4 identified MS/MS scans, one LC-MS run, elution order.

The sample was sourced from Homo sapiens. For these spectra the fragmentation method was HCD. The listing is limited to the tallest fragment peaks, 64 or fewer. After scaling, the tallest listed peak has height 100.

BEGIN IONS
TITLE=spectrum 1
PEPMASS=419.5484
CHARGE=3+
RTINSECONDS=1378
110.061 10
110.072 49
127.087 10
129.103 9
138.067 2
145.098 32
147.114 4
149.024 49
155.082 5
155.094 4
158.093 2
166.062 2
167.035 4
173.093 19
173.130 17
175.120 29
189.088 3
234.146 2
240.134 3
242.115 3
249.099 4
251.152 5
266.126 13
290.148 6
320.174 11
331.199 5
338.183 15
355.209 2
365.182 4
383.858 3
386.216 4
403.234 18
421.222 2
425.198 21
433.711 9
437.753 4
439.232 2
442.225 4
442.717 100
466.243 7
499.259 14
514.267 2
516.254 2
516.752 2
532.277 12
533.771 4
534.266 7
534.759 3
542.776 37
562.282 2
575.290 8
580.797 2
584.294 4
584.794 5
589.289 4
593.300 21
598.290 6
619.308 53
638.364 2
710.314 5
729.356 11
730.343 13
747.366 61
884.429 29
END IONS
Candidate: ATSIHQSQ(+0.98)LDR, confident
Molecular formula: C51H85N17O20 | Bond coverage: 10 of 10 | Source protein: TNF receptor-associated factor 1 (TRAF1, Q13077)
Peak annotations: {"110.07": "imm. H", "145.10": "a2", "155.08": "b2-H2O", "158.09": "y1-NH3", "173.09": "b2", "175.12": "y1", "189.09": "internal TS", "242.12": "b3-H2O", "251.15": "internal IH", "266.13": "internal HQ", "290.15": "y2", "320.17": "internal SIH-H2O", "338.18": "internal SIH", "365.18": "y6-H2O²⁺", "403.23": "y3", "433.71": "y7-H2O²⁺", "439.23": "internal TSIH", "442.72": "y7²⁺", "466.24": "internal SIHQ", "499.26": "y8²⁺", "514.27": "y4-H2O", "532.28": "y4", "533.77": "y9-H2O²⁺", "534.27": "y9-NH3²⁺", "542.78": "y9²⁺", "584.29": "y10-H2O²⁺", "584.79": "y10-H2O²⁺ 13C", "593.30": "y10²⁺", "619.31": "y5", "729.36": "y6-H2O", "730.34": "y6-NH3", "747.37": "y6", "884.43": "y7"}

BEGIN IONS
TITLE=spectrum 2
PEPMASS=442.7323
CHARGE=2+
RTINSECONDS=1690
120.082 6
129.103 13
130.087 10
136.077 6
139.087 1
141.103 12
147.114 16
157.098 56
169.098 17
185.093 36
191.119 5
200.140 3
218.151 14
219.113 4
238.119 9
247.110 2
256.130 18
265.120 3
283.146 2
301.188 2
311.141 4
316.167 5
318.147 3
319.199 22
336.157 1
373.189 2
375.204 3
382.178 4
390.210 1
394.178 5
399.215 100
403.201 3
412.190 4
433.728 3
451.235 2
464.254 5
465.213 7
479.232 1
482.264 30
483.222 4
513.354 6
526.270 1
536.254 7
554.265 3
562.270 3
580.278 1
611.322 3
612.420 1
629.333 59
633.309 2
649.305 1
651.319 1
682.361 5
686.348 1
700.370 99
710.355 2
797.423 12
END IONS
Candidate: SPAFYTAK, confident
Molecular formula: C42H61N9O12 | Bond coverage: 7 of 7 | Source protein: TNF receptor-associated factor 1 (TRAF1, Q13077)
Peak annotations: {"120.08": "imm. F", "129.10": "y1-H2O", "130.09": "y1-NH3", "136.08": "imm. Y", "141.10": "internal PA-CO", "147.11": "y1", "157.10": "a2", "169.10": "internal PA", "185.09": "b2", "191.12": "internal AF-CO", "200.14": "y2-H2O", "218.15": "y2", "219.11": "internal AF", "238.12": "b3-H2O", "247.11": "internal YT-H2O", "256.13": "b3", "265.12": "internal YT", "283.15": "internal FY-CO", "301.19": "y3-H2O", "311.14": "internal FY", "316.17": "internal PAF", "318.15": "internal YTA-H2O", "319.20": "y3", "336.16": "internal YTA", "375.20": "a4", "382.18": "internal AFY", "390.21": "y7-H2O²⁺", "394.18": "internal FYT-H2O", "399.22": "y7²⁺", "403.20": "b4", "412.19": "internal FYT", "433.73": "p-H2O²⁺", "464.25": "y4-H2O", "479.23": "internal PAFY", "482.26": "y4", "483.22": "internal AFYT", "580.28": "internal PAFYT", "611.32": "y5-H2O", "629.33": "y5", "649.31": "b6-H2O", "651.32": "internal PAFYTA", "682.36": "y6-H2O", "700.37": "y6", "797.42": "y7"}

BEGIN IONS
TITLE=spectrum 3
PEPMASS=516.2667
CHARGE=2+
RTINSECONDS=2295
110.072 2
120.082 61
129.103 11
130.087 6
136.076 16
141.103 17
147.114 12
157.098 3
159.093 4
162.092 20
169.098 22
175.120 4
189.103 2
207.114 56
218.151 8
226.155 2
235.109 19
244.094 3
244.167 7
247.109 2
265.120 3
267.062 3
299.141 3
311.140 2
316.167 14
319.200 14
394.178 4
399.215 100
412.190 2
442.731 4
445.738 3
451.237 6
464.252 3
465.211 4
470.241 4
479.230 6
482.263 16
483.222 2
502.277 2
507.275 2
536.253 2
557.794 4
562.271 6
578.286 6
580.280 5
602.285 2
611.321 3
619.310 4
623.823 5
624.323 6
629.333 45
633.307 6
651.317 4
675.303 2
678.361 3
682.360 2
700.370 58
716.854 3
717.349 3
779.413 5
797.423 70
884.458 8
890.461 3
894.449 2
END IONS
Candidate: FSPAFYTAK, confident
Molecular formula: C51H70N10O13 | Bond coverage: 8 of 8 | Source protein: TNF receptor-associated factor 1 (TRAF1, Q13077)
Peak annotations: {"120.08": "imm. F", "129.10": "y1-H2O", "130.09": "y1-NH3", "136.08": "imm. Y", "141.10": "internal PA-CO", "147.11": "y1", "169.10": "internal PA", "207.11": "a2", "218.15": "y2", "235.11": "b2", "247.11": "internal YT-H2O", "265.12": "internal YT", "311.14": "internal FY", "316.17": "internal PAF", "319.20": "y3", "394.18": "internal FYT-H2O", "399.22": "y7²⁺", "412.19": "internal FYT", "442.73": "y8²⁺", "464.25": "y4-H2O", "479.23": "internal PAFY", "482.26": "y4", "580.28": "internal PAFYT", "611.32": "y5-H2O", "629.33": "y5", "651.32": "internal PAFYTA", "682.36": "y6-H2O", "700.37": "y6", "779.41": "y7-H2O", "797.42": "y7", "884.46": "y8"}

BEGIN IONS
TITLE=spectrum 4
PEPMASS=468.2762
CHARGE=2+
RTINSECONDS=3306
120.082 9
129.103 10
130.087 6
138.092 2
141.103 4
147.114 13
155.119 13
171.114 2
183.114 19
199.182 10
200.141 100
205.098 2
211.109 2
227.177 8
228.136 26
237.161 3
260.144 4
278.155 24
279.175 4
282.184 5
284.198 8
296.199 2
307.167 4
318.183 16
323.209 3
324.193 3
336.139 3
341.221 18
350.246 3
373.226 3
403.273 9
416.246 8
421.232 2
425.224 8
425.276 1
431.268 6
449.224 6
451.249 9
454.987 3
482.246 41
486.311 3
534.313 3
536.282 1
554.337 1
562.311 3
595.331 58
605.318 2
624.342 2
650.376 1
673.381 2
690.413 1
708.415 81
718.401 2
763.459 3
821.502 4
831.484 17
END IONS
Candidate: NLLLGFMK, confident
Molecular formula: C44H74N10O10S | Bond coverage: 7 of 7 | Source protein: TNF receptor-associated factor 1 (TRAF1, Q13077)
Peak annotations: {"120.08": "imm. F", "129.10": "y1-H2O", "130.09": "y1-NH3", "147.11": "y1", "171.11": "internal LG", "199.18": "internal LL-CO", "200.14": "a2", "205.10": "internal GF", "211.11": "b2-NH3", "227.18": "internal LL", "228.14": "b2", "260.14": "y2-H2O", "278.16": "y2", "284.20": "internal LLG", "318.18": "internal LGF", "323.21": "b3-H2O", "324.19": "b3-NH3", "336.14": "internal GFM", "341.22": "b3", "425.22": "y3", "431.27": "internal LLGF", "449.22": "internal LGFM", "482.25": "y4", "595.33": "y5", "708.42": "y6", "821.50": "y7"}